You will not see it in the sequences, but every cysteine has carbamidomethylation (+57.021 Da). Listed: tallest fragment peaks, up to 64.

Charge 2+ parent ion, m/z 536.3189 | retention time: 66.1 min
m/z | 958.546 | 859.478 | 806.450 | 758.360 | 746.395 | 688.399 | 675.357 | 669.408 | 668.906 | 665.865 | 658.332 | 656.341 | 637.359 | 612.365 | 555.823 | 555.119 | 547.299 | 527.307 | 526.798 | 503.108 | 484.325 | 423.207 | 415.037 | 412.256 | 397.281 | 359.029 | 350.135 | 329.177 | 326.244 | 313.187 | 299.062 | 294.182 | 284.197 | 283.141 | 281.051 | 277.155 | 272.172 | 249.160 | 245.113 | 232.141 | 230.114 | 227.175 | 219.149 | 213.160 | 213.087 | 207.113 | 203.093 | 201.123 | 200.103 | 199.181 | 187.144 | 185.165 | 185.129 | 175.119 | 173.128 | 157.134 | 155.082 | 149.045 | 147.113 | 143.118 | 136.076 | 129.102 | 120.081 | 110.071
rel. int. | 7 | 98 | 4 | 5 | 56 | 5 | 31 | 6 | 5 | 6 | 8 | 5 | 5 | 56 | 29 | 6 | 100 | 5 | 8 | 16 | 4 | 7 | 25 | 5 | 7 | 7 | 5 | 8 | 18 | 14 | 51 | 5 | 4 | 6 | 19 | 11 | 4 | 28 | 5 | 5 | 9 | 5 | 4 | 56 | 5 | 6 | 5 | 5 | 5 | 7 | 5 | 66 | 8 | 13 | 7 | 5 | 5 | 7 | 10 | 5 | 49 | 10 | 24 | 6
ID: IVLAQPFAGR
Match confidence: 99%
Modified residues: none; Chemical formula: C50H82N14O12; Calculated mass: 1070.6237 Da; Mass error: -0.4 ppm; Explained intensity: 52%; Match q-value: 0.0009
Labelled peaks: 547.299 -> y5, 859.478 -> y8, 185.165 -> a2, 213.160 -> b2, 746.395 -> y7, 675.357 -> y6, 120.081 -> immonium F, 326.244 -> b3, 313.187 -> internal-LAQ, 175.119 -> y1, 658.332 -> y6-NH3, 185.129 -> internal-LA, 397.281 -> b4, 958.546 -> y9, 412.256 -> internal-VLAQ, 200.103 -> internal-AQ, 157.134 -> internal-LA-CO, 232.141 -> y2, 284.197 -> internal-VLA

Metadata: Origin (species): Homo sapiens. The proteins underwent trypsin digestion. Fragmentation was carried out by HCD, with Orbitrap Fusion Lumos as the instrument.